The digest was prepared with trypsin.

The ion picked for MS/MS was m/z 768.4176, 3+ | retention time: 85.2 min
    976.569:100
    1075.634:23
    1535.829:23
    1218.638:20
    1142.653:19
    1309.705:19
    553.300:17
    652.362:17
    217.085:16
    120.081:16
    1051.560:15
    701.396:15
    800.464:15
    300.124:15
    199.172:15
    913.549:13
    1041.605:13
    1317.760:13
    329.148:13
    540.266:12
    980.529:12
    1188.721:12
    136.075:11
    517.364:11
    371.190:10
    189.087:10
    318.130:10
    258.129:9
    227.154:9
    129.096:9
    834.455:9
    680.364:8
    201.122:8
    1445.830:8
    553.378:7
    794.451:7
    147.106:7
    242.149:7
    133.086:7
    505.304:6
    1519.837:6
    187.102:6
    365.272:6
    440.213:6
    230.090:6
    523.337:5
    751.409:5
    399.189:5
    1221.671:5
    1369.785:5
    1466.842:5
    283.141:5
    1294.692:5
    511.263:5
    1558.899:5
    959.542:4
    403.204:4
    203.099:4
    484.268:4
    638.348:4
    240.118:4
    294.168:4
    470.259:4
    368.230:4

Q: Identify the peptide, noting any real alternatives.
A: SETVNDVLQEIVPLLLHNNR, very high

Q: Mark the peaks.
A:
* 403.20 = y3
* 540.27 = y4
* 976.57 = y8
* 1075.63 = y9
* 1188.72 = y10
* 1317.76 = y11
* 1445.83 = y12
* 1558.90 = y13
* 217.09 = b2
* 318.13 = b3
* 959.54 = y8-NH3
* 300.12 = b3-H2O
* 399.19 = b4-H2O
* 189.09 = a2
* 329.15 = int(VND)
* 371.19 = int(LQE)
* 470.26 = int(VLQE)

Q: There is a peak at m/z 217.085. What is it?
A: The signal at m/z 217.085 is annotated b2: the first 2 residues (SE), charge 1+.

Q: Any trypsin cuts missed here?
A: The peptide contains none.

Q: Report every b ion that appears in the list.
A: b2 and b3.

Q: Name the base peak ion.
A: At m/z 976.569: y8, corresponding to the last 8 residues (PLLLHNNR), charge 1+.